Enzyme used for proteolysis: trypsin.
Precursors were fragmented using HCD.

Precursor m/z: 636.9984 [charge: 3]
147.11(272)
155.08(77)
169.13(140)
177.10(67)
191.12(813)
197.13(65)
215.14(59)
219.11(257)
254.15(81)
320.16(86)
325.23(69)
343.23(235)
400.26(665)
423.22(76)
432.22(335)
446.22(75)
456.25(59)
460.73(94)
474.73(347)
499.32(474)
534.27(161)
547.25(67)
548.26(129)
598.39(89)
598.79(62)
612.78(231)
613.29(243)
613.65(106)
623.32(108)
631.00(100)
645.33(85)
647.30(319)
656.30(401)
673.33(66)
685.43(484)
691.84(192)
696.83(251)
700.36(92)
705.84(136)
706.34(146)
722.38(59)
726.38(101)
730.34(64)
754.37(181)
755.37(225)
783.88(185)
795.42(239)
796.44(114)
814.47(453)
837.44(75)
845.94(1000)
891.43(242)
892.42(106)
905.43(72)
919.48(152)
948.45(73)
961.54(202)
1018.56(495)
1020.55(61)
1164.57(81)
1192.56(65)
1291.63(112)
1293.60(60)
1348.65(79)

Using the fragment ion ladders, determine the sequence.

From precursor m/z 636.9984 and charge 3+, the neutral mass comes to 1907.973 Da.

The y series goes from the C-terminus, and its starting value is water plus a proton (19.018):
y1 147.11: +128.09 = K
y3 343.23: +196.12 = possibly P + V
y4 400.26: +57.03 = G
y5 499.32: +99.06 = V
y6 598.39: +99.07 = V
y7 685.43: +87.04 = S
y8 814.47: +129.04 = E
y9 961.54: +147.07 = F
y10 1018.56: +57.02 = G
The gap from the last y ion to the whole peptide (MH+) is 890.42, which corresponds to a stretch that the mass alone does not identify

For the b series, read from the N-terminus and start from a proton (1.007):
b2 219.11: +218.10 = possibly A + F
b3 320.16: +101.05 = T
b5 623.32: +303.16 = possibly F + R
b6 754.37: +131.05 = M
b7 891.43: +137.06 = H
b8 948.45: +57.02 = G

The steps fix {218.10}T{303.16}MHGFESVVG{196.12}K, where a mass stands for residues that they leave open.

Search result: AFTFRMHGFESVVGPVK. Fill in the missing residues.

AF weighs 218.106, for the gap of 218.10.
FR weighs 303.170, for the gap of 303.16.
PV weighs 196.121, for the gap of 196.12.
The whole peptide comes to 1907.972 Da, against 1907.973 measured.

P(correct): 0.99
Interpreted peaks:
- 147.11: y1+
- 155.08: internal GP
- 169.13: internal PV-CO
- 191.12: a2+
- 197.13: internal PV
- 219.11: b2+
- 254.15: internal VGP
- 320.16: b3+
- 325.23: y3-H2O+
- 343.23: y3+
- 400.26: y4+
- 446.22: b7++
- 474.73: b8++
- 499.32: y5+
- 548.26: b9++
- 598.39: y6+
- 612.78: b10++
- 613.29: b10++ iso1
- 623.32: b5+
- 631.00: p-H2O+++
- 647.30: b11-H2O++
- 656.30: b11++
- 685.43: y7+
- 696.83: b12-H2O++
- 705.84: b12++
- 706.34: b12++ iso1
- 726.38: a6+
- 754.37: b6+
- 755.37: b13++
- 783.88: b14++
- 795.42: y14++
- 814.47: y8+
- 845.94: y15++
- 891.43: b7+
- 919.48: y16++
- 948.45: b8+
- 961.54: y9+
- 1018.56: y10+